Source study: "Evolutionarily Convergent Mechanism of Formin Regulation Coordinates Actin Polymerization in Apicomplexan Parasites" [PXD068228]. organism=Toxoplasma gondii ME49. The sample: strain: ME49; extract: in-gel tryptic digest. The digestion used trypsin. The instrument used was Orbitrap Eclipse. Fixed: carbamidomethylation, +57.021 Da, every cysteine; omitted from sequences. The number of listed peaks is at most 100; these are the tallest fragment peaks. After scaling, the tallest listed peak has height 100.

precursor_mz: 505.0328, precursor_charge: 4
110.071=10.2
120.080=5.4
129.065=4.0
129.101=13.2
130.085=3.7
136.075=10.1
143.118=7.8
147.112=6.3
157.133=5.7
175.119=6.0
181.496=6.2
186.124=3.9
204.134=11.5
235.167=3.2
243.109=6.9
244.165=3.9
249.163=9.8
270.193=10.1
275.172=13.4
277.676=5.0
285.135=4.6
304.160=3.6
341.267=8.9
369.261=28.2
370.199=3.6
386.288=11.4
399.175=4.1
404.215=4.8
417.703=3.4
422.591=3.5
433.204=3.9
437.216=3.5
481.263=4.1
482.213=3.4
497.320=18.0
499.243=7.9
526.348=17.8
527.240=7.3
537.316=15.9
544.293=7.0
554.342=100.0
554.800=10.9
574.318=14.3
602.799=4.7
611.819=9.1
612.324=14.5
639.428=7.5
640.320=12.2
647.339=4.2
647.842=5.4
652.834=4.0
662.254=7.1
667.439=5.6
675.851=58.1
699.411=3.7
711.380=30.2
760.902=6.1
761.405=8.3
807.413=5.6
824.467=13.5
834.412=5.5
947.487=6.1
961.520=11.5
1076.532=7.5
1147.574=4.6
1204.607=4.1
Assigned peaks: 147.11 y1+, 204.13 y2+, 275.17 y3+, 404.22 y4+, 574.32 y6+, 711.38 y7+, 824.47 y8+, 961.52 y9+, 481.26 y9++, 554.80 y10++, 370.20 y10+++, 611.82 y11++, 647.34 y12++, 675.85 y13++, 760.90 y15++, 270.19 b2+, 369.26 b3+, 497.32 b4+, 249.16 b4++, 554.34 b5+, 277.68 b5++, 129.10 y1-H2O+, 130.09 y1-NH3+, 186.12 y2-H2O+, 537.32 b5-NH3+, 341.27 a3+, 526.35 a5+, 129.07 GA internal, 243.11 GAN internal, 285.14 FH internal, 399.18 NFH internal, 437.22 HGLE internal, 110.07 imm(H), 120.08 imm(F), 647.84 y12++ M+1, 761.41 y15++ M+1
Peptide call: RIVQGIGANFHIHGLEAGK
Match probability: 99%
Modifications: none
Calculated mass: 2016.1017 Da
Precursor error: +0.2 ppm
Intensity explained: 72%
Bonds covered: 16 of 18
Protein match: Uncharacterized protein (TGME49_214575, A0A125YQL5)
Position in protein: 40-58
Observed mass: 2016.102 Da